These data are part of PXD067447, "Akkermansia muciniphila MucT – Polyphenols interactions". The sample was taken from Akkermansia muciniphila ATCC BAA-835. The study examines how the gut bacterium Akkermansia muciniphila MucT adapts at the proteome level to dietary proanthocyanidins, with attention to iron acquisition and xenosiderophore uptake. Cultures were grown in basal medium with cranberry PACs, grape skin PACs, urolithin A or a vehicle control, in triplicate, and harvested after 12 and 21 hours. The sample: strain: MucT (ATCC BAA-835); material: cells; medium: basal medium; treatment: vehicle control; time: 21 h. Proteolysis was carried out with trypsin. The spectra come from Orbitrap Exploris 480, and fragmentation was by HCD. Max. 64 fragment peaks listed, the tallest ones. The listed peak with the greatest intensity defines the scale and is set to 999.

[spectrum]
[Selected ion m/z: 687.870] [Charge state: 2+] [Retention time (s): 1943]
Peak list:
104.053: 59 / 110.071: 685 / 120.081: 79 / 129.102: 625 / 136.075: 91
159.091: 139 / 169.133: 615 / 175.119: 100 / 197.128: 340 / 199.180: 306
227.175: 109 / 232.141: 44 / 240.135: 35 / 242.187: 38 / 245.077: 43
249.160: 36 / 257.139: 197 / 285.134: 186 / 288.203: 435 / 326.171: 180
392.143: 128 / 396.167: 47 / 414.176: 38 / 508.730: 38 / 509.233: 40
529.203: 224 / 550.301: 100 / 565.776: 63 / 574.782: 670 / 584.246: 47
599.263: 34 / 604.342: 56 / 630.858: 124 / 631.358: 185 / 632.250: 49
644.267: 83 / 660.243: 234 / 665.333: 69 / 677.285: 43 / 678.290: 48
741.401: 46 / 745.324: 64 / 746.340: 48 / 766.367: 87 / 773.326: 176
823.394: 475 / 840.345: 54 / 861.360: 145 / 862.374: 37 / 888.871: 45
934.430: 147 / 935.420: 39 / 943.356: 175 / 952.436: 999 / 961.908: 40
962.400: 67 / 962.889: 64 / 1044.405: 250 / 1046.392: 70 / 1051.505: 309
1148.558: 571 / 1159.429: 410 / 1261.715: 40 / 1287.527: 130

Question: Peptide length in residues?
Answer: The peptide is 12 residues long.

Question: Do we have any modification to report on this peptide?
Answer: No modification to report.

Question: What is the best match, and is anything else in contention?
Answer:
* ILPVEGTDFDLR: 99%

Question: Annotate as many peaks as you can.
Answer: 120.08 = imm. F; 169.13 = PV-CO internal; 175.12 = y1; 197.13 = PV internal; 199.18 = a2; 227.18 = b2; 288.20 = y2; 326.17 = PVE internal; 550.30 = y4; 565.78 = y10-H2O++; 574.78 = y10++; 599.26 = PVEGTD internal; 766.37 = y6; 823.39 = y7; 934.43 = y8-H2O; 952.44 = y8; 1051.51 = y9; 1148.56 = y10

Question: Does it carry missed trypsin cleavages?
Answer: None.

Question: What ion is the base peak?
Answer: m/z 952.436 corresponds to y8, i.e. the last 8 residues (EGTDFDLR), charge 1+.